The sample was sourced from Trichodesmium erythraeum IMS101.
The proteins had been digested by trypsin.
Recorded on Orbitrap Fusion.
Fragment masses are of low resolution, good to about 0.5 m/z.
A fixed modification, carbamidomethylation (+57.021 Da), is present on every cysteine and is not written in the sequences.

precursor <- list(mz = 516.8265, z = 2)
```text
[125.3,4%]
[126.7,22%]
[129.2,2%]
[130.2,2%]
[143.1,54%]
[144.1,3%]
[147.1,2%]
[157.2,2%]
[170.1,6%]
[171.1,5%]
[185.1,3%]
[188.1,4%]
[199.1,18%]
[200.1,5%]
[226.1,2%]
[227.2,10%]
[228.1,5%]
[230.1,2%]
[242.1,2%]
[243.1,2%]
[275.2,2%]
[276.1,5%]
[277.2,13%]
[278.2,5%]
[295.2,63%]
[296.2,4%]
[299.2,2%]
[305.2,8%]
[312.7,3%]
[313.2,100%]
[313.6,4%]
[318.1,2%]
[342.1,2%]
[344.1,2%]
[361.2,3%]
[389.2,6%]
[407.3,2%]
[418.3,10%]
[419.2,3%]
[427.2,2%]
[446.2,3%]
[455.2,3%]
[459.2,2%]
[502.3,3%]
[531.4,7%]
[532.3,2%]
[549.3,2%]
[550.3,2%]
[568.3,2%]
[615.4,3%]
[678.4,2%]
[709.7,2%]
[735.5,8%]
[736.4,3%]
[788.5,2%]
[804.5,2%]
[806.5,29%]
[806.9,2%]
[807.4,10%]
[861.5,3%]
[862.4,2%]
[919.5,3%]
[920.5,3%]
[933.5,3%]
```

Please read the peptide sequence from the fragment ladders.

The precursor, m/z 516.8265 with charge state 2+, has neutral mass 1031.638 Da.

The y series is read from the C-terminus and starts from water plus a proton (19.018):
y1 147.1: +128.1 = K/Q
y3 305.2: +158.1 = a gap consistent with A + S, or G + T
y4 418.3: +113.1 = L/I
y5 531.4: +113.1 = L/I
y7 735.5: +204.1 = a gap consistent with F + G, or G + M(+15.99)
y8 806.5: +71.0 = A
y9 919.5: +113.0 = L/I
Remainder from the last y ion to MH+: 113.1 = L/I

The b-ion series, read from the N-terminus, with a start of 1.007 (one proton):
b2 227.2: +226.2 = a gap consistent with E + P, or L/I + L/I
b? 502.3: +275.1 = a gap consistent with C(+57.02) + D, or F + K/Q, or K/Q + M(+15.99)
b? 615.4: +113.1 = L/I

The steps fix LLA[gap 204.1]LL[gap 158.1](K/Q), where a mass stands for residues that they leave open. Any L could be I.

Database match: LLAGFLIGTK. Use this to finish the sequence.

GF accounts for the 204.1 gap (calc. 204.090).
GT accounts for the 158.1 gap (calc. 158.069).
Peptide mass: 1031.638 Da (calculated).

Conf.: near certain, 99%
Interpreted peaks: 147.1 y(1)+, 305.2 y(3)+, 418.3 y(4)+, 531.4 y(5)+, 735.5 y(7)+, 806.5 y(8)+, 919.5 y(9)+, 227.2 b(2)+, 502.3 b(5)+, 615.4 b(6)+, 129.2 y(1)-H2O+, 199.1 a(2)+, 419.2 y(4)+ M+1, 532.3 y(5)+ M+1, 736.4 y(7)+ M+1